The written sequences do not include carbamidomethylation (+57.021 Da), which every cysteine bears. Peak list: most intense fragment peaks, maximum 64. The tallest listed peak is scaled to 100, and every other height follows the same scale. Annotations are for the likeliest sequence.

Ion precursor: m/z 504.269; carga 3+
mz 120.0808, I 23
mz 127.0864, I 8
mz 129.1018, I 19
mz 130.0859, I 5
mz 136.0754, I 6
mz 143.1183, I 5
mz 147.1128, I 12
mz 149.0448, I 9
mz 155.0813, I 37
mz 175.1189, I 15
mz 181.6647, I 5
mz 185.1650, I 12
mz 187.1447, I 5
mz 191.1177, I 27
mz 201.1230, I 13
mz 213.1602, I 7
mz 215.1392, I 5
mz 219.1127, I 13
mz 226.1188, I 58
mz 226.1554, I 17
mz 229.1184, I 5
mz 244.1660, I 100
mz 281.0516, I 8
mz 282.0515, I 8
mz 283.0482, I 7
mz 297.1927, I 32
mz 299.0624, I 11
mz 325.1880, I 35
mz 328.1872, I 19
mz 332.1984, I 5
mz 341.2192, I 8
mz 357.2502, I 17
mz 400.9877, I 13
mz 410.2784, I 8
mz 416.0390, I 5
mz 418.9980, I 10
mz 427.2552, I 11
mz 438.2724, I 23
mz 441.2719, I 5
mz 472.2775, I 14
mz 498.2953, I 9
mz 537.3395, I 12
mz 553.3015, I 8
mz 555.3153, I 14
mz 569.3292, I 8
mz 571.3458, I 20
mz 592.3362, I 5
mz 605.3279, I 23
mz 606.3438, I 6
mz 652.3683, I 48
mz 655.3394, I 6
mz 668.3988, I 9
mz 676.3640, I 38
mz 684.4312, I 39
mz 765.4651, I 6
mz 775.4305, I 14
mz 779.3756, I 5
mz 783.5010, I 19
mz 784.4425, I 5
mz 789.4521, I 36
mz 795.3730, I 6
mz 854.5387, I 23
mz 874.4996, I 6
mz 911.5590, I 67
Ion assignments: 175.1189 is y1 +R; 676.3640 is y6; 775.4305 is y7 +V; 874.4996 is y8 +V; 229.1184 is b2 +VE; 328.1872 is b3 +V; 201.1230 is a2
Best hit: VEVDGHVVTELGTR
Conf.: 0.90
PTMs: none; Molecular formula: C64H107N19O23; Monoisotopic mass: 1509.7787 Da; Share of listed intensity explained: 10%; Bonds covered: 6 of 13; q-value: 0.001; From protein: Uncharacterized RNA pseudouridine synthase Rv1711 (Rv1711, P9WHQ1); Location: 40-53; Observed mass: 1509.785 Da; Order taken from the database: V1-E2, D4-H6, T9-T13

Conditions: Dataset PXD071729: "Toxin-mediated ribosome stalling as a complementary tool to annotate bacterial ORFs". Species: Mycobacterium tuberculosis H37Rv. Digestion protease: trypsin. The instrument was Orbitrap Eclipse.